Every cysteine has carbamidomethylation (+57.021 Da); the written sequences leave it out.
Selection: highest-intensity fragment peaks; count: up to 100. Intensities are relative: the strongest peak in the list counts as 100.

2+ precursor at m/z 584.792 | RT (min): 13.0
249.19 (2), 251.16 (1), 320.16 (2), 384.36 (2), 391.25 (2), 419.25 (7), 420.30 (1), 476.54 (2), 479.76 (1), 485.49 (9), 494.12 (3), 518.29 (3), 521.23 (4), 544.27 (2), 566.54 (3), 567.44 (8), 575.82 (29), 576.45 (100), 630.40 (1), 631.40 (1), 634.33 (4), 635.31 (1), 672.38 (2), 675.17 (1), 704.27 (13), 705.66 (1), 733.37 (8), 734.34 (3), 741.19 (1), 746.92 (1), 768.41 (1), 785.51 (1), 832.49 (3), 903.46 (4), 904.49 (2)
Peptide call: QHAVVIHSDY (0.99)
Modifications: none; Monoisotopic mass: 1167.5673 Da; Share of listed intensity explained: 35%; Cleavages seen: 6 of 9; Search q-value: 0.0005; Species: Homo sapiens; Precursor neutral mass: 1167.569 Da; Order taken from the database: Q1-H2, S8-Y10
Marked peaks: 249.19 [b2-NH3], 419.25 [b4-NH3], 420.30 [b4-NH3 iso1], 485.49 [b9-H2O²⁺], 518.29 [b5-NH3], 521.23 [y4], 575.82 [parent-H2O²⁺], 634.33 [y5], 635.31 [y5 iso1], 733.37 [y6], 734.34 [y6 iso1], 785.51 [b7], 832.49 [y7], 903.46 [y8], 904.49 [y8 iso1]

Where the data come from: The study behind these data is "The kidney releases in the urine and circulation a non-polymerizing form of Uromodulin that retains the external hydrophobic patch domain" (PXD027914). Material from Homo sapiens was analysed. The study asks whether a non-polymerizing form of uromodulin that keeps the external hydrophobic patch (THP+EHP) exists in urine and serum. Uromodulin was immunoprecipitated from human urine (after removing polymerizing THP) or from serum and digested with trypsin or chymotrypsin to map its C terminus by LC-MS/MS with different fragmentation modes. Recorded for this sample: method: Orbitrap Fusion Lumos, chymotrypsin digest, CID. Enzyme: chymotrypsin. Peptides were fragmented with CID. Fragments were measured at unit resolution, so match them within 0.5 m/z.